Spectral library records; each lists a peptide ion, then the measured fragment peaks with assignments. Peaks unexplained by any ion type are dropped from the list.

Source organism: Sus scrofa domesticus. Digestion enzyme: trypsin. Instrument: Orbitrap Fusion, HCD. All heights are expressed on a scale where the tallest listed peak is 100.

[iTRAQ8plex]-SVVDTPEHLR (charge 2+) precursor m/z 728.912
110.072  50.9 "imm(H)"
175.119  100.0 "y1"
392.241  31.6 "b1"
425.264  27.5 "y3"
491.312  18.0 "b2"
651.346  21.7 "y5"
705.403  28.4 "b4"
720.398  16.2 "precursor-NH3^2+"
735.383  17.0 "y6-NH3"
752.405  77.6 "y6"
966.498  15.6 "y8"
1065.565  15.0 "y9"
Match probability: 0.90

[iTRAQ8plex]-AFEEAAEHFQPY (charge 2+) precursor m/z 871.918
110.072  86.2 "imm(H)"
136.076  15.4 "imm(Y)"
182.081  15.1 "y1"
249.097  5.0 "int(EH-H2O)"
257.141  6.5 "int(HF-CO)"
267.109  9.4 "int(EH)"
279.134  36.0 "y2"
285.135  10.6 "int(HF)"
376.245  39.6 "b1"
389.182  16.2 "y3-H2O"
413.194  7.6 "int(HFQ)"
414.179  4.5 "int(EHF)"
495.318  5.2 "a2"
523.313  13.0 "b2"
586.285  4.5 "b8-H2O^2+"
595.291  40.4 "b8^2+"
652.357  19.7 "b3"
668.826  5.6 "b9^2+"
732.853  5.7 "b10^2+"
781.400  33.4 "b4"
824.444  4.7 "a5"
852.436  39.1 "b5"
923.473  40.8 "b6"
1024.520  11.9 "a7"
1052.517  100.0 "b7"
1189.575  7.2 "b8"
Match probability: 0.99